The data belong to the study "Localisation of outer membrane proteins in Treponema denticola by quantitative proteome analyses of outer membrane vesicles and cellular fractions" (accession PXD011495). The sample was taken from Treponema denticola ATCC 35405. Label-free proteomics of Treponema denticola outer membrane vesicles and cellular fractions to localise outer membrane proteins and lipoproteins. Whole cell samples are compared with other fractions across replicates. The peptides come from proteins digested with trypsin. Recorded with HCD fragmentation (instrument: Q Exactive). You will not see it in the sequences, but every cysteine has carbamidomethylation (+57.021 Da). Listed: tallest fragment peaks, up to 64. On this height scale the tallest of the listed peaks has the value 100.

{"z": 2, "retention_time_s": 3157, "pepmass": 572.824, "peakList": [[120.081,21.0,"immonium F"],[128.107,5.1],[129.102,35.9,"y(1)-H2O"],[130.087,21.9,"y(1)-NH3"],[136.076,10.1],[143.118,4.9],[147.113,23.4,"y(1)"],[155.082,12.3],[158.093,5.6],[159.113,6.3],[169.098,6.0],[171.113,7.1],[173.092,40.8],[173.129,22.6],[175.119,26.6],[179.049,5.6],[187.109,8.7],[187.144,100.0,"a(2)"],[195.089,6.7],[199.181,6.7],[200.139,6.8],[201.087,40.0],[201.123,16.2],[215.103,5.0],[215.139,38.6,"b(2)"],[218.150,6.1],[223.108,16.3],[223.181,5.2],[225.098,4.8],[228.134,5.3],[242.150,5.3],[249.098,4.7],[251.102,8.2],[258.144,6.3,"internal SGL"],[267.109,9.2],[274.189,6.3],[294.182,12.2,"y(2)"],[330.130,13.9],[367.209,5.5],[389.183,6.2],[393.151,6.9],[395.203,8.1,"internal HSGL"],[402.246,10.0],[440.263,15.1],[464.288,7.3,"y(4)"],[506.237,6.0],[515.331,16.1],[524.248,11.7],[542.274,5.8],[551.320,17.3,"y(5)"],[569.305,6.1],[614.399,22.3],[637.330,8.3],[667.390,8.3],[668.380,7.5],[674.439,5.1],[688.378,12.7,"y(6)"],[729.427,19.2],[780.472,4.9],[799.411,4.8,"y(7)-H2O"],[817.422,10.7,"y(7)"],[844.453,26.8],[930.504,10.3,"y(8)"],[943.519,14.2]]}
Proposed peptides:
1) TLIEHSGLFK: high, 99%
Chemical formula: C53H85N13O15 | Calculated mass: 1143.6288 Da | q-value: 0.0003 | Protein match: Citrate lyase alpha chain (citF, Q73M78) | Protein positions: 249-258 | Protein's organism: Treponema denticola | Residues whose order the peaks leave open: T1-L2, G7-L8
Apparently also in the isolation window: AEVDDVIQVR, charge 2, m/z 572.30; its peaks: y(1) 175.119, b(2) 201.087, y(2) 274.189, y(3) 402.246, y(4) 515.331, y(5) 614.399, y(6) 729.427, y(7) 844.453, y(8) 943.519